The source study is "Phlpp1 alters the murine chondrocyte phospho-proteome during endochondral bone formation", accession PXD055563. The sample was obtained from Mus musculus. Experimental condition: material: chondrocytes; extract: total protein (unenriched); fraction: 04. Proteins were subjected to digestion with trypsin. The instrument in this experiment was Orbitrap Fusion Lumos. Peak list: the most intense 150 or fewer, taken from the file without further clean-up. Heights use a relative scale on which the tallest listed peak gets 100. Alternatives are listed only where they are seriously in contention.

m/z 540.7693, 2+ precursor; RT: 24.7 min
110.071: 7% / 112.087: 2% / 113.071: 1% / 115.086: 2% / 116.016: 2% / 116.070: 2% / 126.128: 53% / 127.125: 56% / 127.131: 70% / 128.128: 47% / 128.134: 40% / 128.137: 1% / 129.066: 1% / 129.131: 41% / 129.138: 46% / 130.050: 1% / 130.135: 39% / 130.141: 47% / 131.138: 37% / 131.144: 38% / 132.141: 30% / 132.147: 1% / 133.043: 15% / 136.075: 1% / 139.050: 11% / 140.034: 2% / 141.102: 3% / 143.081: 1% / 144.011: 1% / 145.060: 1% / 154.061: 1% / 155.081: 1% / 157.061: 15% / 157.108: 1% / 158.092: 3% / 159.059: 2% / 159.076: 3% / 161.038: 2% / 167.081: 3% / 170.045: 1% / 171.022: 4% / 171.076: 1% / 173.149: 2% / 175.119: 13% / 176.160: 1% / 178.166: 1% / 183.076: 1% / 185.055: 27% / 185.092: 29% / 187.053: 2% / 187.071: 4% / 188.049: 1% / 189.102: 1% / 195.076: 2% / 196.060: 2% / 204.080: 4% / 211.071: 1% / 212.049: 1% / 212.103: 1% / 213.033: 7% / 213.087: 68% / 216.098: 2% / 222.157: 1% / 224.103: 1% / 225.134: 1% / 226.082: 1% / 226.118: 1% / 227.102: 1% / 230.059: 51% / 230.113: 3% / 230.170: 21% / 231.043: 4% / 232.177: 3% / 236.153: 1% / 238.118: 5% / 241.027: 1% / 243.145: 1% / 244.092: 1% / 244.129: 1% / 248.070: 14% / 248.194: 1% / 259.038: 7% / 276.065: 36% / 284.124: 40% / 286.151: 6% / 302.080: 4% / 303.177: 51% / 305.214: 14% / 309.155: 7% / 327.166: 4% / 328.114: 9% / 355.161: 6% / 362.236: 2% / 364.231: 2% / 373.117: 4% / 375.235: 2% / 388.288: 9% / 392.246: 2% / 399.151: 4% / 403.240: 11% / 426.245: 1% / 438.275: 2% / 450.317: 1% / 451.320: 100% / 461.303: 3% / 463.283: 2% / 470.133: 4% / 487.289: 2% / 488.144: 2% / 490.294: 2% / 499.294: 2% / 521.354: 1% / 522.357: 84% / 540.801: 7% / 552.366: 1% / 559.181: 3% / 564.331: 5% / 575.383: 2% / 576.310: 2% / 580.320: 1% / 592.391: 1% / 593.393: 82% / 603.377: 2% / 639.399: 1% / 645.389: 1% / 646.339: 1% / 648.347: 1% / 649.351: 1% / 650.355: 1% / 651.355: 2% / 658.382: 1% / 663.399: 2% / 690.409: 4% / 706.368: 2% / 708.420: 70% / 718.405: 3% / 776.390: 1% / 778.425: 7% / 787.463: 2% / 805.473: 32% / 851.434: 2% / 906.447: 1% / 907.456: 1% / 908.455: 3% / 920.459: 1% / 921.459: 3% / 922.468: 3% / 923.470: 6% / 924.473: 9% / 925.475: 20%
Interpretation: C[+57.0215]DPDAAK[+304.2071]
Confidence in the match: 95%
Other possibilities: none
Chemical formula: C38[13C]7H74N10[15N]2O16S | Monoisotopic mass: 1079.5242 Da | Error: -0.1 ppm | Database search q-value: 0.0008 | Species: Mus musculus | Precursor neutral mass: 1079.524 Da
Ions assigned:
* 451.320 = y1
* 522.357 = y2
* 593.393 = y3
* 708.420 = y4
* 127.131 = tag reporter
* 213.087 = DP internal
* 127.125 = tag reporter
* 126.128 = tag reporter
* 128.128 = tag reporter
* 130.141 = tag reporter
* 129.138 = tag reporter
* 129.131 = tag reporter
* 128.134 = tag reporter
* 284.124 = PDA internal
* 130.135 = tag reporter
* 131.144 = tag reporter
* 131.138 = tag reporter
* 276.065 = b2
* 805.473 = y5
* 132.141 = tag reporter
* 185.092 = DP-CO internal
* 133.043 = immonium C(cam)
* 248.070 = a2
* 305.214 = cleaved tag
* 403.240 = y5++
* 328.114 = DPD internal
* 355.161 = PDAA internal
* 373.117 = b3
* 187.071 = DA internal
* 470.133 = b4-H2O
* 399.151 = DPDA internal
* 690.409 = y4-H2O
* 159.076 = DA-CO internal
* 559.181 = b5
* 787.463 = y5-H2O
* 575.383 = y3-H2O
* 115.086 = AA-CO internal
* 488.144 = b4
* 132.147 = tag reporter
* 143.081 = AA internal
* 128.137 = tag reporter